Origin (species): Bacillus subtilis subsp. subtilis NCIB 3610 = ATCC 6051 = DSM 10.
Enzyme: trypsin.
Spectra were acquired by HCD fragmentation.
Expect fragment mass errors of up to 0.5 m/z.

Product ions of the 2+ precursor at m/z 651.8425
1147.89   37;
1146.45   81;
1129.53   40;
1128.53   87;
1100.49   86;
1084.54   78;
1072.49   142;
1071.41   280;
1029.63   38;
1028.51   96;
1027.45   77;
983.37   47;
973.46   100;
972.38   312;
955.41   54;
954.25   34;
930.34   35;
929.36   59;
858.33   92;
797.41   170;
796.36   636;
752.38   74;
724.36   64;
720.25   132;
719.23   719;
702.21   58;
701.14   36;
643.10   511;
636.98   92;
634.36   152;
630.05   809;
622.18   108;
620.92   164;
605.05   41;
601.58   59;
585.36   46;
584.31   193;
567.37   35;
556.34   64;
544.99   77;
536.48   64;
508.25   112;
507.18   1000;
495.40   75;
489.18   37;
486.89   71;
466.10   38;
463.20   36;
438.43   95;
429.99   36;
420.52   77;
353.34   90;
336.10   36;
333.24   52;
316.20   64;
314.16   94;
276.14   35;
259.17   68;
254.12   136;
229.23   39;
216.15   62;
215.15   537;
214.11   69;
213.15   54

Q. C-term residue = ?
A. R, arginine.

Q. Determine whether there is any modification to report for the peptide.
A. No, none.

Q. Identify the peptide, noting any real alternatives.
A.
  TLVNRPDSSGTR 0.99

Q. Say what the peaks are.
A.
507.18  y5
719.23  y7
796.36  b7
215.15  b2
643.10  precursor-H2O²⁺
972.38  y9-NH3
1071.41  y10-NH3
584.31  b5
797.41  b7 M+1
1072.49  y10-NH3 M+1
720.25  y7 M+1
508.25  y5 M+1
622.18  y6
973.46  y9-NH3 M+1
438.43  y8²⁺
314.16  b3
858.33  y8-NH3
1128.53  b11
1100.49  a11
1027.45  b10
259.17  y2-NH3
556.34  a5
316.20  y3-NH3
702.21  y7-NH3
333.24  y3
585.36  b5 M+1
1129.53  b11 M+1
489.18  y5-H2O
567.37  b5-NH3
276.14  y2

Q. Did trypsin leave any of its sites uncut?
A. None present.

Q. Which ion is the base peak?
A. That peak, m/z 507.18, is y5: the last 5 residues (SSGTR), charge 1+.

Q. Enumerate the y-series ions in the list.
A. y2, y3, y5, y6, y7 and y8.